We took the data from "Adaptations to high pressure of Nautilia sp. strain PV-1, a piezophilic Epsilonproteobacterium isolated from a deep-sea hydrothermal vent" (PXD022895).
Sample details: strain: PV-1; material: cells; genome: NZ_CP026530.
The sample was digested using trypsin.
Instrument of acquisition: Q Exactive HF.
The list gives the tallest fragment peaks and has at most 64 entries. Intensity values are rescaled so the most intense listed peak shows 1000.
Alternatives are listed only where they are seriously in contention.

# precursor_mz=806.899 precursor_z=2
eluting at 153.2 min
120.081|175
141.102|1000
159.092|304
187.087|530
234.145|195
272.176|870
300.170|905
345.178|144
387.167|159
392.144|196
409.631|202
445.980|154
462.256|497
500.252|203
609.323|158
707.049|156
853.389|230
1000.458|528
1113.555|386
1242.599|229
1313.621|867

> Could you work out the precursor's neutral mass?
Subtract 1.00728 from the m/z and multiply the result by 2: 1611.783 Da.

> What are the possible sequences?
#1 LWAELFDEFVESK (confidence 99%)

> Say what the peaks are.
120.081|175 Imm-F
141.102|1000 ?
159.092|304 Imm-W
187.087|530 ?
234.145|195 y2
272.176|870 a2
300.170|905 b2
345.178|144 y3-H2O
387.167|159 WAE internal
392.144|196 FDE internal
409.631|202 ?
445.980|154 ?
462.256|497 y4
500.252|203 b4
609.323|158 y5
707.049|156 ?
853.389|230 y7
1000.458|528 y8
1113.555|386 y9
1242.599|229 y10
1313.621|867 y11

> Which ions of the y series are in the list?
y2, y4, y5, y7, y8, y9, y10 and y11.

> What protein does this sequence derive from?
Lysine--tRNA ligase (lysS, B9L9J2, Nautilia profundicola), residues 359 to 371.

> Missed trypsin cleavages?
None were missed.